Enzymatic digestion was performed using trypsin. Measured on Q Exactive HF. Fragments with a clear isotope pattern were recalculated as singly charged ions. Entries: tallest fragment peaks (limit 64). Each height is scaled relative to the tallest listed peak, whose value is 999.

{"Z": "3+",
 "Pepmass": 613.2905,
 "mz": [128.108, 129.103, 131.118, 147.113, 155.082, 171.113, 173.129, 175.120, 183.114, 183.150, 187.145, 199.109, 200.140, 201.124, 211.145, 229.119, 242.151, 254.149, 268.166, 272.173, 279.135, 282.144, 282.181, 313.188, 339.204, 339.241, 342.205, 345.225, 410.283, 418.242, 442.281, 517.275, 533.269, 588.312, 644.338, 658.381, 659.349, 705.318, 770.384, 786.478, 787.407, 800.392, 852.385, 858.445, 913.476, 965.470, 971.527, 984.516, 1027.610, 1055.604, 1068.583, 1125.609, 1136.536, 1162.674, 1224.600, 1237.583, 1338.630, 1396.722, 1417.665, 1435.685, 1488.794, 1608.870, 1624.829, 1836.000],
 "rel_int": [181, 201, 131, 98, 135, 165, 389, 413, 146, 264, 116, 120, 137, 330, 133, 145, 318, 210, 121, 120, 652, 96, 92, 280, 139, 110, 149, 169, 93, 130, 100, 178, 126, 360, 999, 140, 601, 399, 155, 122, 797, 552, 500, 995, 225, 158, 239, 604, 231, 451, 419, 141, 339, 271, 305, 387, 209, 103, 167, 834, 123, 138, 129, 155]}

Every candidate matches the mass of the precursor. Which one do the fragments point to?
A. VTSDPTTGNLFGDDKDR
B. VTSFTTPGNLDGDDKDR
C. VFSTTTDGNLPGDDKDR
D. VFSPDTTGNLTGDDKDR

A - VTSDPTTGNLFGDDKDR. b and y ions matched: 11 for A, 5 for B, 4 for C and 4 for D.

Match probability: 0.99
Interpreted peaks:
175.120,y1
418.242,y3
533.269,y4
705.318,y6
852.385,y7
965.470,y8
1136.536,y10
1237.583,y11
1338.630,y12
1435.685,y13
201.124,b2
1417.665,y13-18
183.114,b2-18
173.129,a2